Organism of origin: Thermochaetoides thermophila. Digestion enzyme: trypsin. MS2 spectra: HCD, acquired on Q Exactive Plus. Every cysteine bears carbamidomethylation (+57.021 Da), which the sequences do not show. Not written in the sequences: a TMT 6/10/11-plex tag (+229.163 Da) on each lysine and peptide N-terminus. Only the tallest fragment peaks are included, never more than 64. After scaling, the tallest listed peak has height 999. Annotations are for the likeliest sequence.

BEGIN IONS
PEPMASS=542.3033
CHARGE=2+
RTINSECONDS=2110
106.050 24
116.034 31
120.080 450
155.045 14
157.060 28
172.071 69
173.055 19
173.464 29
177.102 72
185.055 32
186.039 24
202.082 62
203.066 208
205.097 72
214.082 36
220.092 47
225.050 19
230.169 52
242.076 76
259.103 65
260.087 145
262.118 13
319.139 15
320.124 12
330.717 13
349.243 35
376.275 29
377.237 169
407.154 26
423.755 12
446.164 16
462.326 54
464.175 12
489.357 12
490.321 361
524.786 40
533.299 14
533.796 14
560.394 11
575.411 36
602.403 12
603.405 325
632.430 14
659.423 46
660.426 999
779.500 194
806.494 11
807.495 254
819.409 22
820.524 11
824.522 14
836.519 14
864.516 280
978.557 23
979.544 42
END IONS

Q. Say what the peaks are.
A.
- 660.426: b4
- 120.080: imm(F)
- 490.321: b2
- 603.405: b3
- 864.516: b6
- 807.495: b5
- 203.066: y2-NH3
- 779.500: a5
- 377.237: b1
- 260.087: y3-NH3
- 177.102: internal GF-CO
- 205.097: internal GF
- 172.071: internal GN
- 259.103: y3-H2O
- 202.082: y2-H2O
- 462.326: a2
- 230.169: intact tag
- 220.092: y2
- 575.411: a3
- 349.243: a1
- 407.154: y4-NH3
- 106.050: y1
- 978.557: b7
- 319.139: internal FGN
- 533.796: precursor-H2O++ M+1
- 836.519: a6
- 533.299: precursor-H2O++
- 632.430: a4
- 262.118: internal GFG
- 464.175: y5-NH3

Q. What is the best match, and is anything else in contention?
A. FLLGFGNS
Confidence in the match: 90%
Next best: FILGFGNS - 5%
The sequence fits with Ile and with Leu.

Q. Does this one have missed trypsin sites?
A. No.